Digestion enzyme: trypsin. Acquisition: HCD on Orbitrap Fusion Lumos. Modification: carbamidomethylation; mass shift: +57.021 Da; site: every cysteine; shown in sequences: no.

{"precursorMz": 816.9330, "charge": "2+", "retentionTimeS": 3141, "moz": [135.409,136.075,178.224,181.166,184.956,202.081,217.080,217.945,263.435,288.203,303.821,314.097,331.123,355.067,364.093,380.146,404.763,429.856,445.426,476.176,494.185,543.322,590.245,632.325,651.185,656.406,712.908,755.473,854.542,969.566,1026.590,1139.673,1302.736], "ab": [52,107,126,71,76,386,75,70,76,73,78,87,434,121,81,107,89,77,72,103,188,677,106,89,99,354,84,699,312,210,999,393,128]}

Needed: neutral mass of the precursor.
(m/z − 1.00728) × 2 = 1631.851 Da.

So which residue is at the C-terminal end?
That is arginine (R).

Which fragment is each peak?
  136.075 immonium Y
  202.081 b2
  217.080 internal-SE
  288.203 y2
  314.097 b3-NH3
  331.123 b3
  380.146 internal-SEY
  476.176 b4-H2O
  494.185 b4
  543.322 y5
  590.245 b5-NH3
  656.406 y6
  755.473 y7
  854.542 y8
  969.566 y9
  1026.590 y10
  1139.673 y11
  1302.736 y12

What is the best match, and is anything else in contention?
NSEYLGDVVLPASIR
Estimated confidence: 99%
Close rivals: none found

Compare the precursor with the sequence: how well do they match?
Error -0.3 ppm vs. calculated m/z 816.9332.

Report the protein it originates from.
Glycerol-3-phosphate dehydrogenase [NAD(P)+] (gpsA, A0QUZ5), residues 45 to 59.

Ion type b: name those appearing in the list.
b2, b3 and b4.

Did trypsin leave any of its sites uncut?
The peptide contains none.